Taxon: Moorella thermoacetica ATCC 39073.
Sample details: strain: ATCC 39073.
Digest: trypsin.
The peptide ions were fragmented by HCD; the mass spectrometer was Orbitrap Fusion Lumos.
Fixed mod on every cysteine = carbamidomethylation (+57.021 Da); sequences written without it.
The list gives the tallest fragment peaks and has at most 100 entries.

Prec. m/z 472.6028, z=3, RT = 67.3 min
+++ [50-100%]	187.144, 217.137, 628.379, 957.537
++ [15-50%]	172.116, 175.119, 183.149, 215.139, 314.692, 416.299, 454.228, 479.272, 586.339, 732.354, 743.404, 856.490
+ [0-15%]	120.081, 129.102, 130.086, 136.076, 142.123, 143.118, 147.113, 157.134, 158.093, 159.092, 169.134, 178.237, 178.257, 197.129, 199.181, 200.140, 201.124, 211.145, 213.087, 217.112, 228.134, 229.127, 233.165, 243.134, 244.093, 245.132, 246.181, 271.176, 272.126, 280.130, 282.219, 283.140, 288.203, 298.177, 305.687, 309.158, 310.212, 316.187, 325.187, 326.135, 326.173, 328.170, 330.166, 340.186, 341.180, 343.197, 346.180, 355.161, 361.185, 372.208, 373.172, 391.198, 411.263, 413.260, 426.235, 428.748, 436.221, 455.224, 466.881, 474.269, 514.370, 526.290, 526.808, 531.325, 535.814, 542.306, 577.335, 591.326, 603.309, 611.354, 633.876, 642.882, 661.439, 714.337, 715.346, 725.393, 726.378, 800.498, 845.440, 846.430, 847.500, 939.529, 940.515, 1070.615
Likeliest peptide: MLTITIDPDKIR
ID confidence: 0.99
Error: +0.8 ppm; Matched intensity: 70%; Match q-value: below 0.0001; Observed mass: 1414.787 Da; Residues the ladder does not order: none
Peaks accounted for: 158.093 y1-NH3+, 175.119 y1+, 187.144 LT-CO internal, 197.129 LT-H2O internal, 200.140 y3-NH3++, 213.087 DP internal, 215.139 LT internal, 217.137 a2+, 245.132 b2+, 271.176 y2-NH3+, 288.203 y2+, 298.177 TIT-H2O internal, 305.687 y5-H2O++, 314.692 y5++, 316.187 TIT internal, 326.173 IDP internal, 328.170 b3-H2O+, 330.166 TID internal, 341.180 PDK internal, 346.180 b3+, 372.208 y6++, 416.299 y3+, 428.748 y7++, 479.272 y8++, 526.808 y9-H2O++, 531.325 y4+, 535.814 y9++, 542.306 b5-H2O+, 577.335 y10-H2O++, 586.339 y10++, 611.354 y5-NH3+, 628.379 y5+, 633.876 y11-H2O++, 642.882 y11++, 725.393 y6-H2O+, 726.378 y6-NH3+, 743.404 y6+, 856.490 y7+, 939.529 y8-H2O+, 940.515 y8-NH3+, 957.537 y8+, 1070.615 y9+